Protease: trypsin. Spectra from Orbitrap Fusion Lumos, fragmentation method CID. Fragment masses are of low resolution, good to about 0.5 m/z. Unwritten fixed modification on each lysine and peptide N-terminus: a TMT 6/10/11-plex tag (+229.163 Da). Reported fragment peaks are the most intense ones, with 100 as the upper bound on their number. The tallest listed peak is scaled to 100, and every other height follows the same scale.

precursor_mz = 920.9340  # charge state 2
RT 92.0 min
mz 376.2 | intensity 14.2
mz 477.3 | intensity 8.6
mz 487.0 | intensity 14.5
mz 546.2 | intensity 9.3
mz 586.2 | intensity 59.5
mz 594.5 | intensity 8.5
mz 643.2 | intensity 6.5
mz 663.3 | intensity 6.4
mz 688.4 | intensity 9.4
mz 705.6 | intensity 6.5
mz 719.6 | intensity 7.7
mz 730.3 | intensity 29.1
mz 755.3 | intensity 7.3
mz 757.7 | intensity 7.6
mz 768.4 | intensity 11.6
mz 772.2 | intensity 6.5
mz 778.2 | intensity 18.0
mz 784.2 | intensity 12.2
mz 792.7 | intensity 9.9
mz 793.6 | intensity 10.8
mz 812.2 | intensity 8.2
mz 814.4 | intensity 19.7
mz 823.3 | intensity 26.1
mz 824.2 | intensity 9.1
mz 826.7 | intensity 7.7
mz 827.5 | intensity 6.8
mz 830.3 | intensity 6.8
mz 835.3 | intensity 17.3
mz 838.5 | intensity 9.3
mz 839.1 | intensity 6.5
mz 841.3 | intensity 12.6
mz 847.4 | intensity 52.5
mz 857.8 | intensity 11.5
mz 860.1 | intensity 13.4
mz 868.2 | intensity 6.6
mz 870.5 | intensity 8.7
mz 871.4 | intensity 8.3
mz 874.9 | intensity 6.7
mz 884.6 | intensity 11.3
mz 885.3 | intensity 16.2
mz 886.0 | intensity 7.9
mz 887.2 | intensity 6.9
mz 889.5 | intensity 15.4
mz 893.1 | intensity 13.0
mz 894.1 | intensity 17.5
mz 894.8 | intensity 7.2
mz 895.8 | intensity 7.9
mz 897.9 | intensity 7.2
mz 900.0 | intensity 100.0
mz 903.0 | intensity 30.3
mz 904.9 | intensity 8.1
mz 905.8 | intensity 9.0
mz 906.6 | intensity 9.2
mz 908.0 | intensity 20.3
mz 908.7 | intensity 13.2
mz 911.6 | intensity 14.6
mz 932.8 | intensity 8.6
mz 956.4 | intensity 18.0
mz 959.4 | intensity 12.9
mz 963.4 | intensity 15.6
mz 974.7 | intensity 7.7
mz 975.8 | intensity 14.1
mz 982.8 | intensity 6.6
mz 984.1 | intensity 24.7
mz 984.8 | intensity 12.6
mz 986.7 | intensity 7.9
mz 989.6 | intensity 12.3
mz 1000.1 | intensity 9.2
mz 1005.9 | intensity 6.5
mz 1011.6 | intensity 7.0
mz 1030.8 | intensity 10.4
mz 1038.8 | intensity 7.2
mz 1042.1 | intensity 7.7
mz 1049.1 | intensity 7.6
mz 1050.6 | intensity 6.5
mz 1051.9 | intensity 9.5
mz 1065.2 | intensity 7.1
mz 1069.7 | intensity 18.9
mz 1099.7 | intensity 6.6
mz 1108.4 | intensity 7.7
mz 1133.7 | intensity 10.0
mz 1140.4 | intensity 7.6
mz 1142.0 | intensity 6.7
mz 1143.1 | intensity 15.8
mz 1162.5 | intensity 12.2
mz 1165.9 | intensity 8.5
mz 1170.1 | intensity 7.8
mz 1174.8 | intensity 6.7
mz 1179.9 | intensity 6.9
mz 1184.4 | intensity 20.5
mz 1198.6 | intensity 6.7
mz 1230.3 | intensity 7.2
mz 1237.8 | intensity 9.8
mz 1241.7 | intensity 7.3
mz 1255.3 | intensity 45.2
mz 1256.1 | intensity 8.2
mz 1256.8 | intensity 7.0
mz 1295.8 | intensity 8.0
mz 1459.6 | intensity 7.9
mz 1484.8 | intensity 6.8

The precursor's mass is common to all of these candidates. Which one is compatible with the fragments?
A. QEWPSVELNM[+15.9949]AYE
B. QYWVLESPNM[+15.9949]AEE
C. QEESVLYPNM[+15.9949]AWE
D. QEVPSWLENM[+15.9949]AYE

Choice D (QEVPSWLENM[+15.9949]AYE). Matched ions (b and y): 8 for A, 1 for B, 1 for C and 10 for D.

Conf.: firm
Ion assignments:
m/z 643.2: y5
m/z 772.2: y6
m/z 885.3: y7
m/z 1255.3: y10
m/z 487.0: b2
m/z 586.2: b3
m/z 956.4: b6
m/z 1198.6: b8
m/z 1459.6: b10
m/z 868.2: y7-NH3
m/z 1140.4: y9-H2O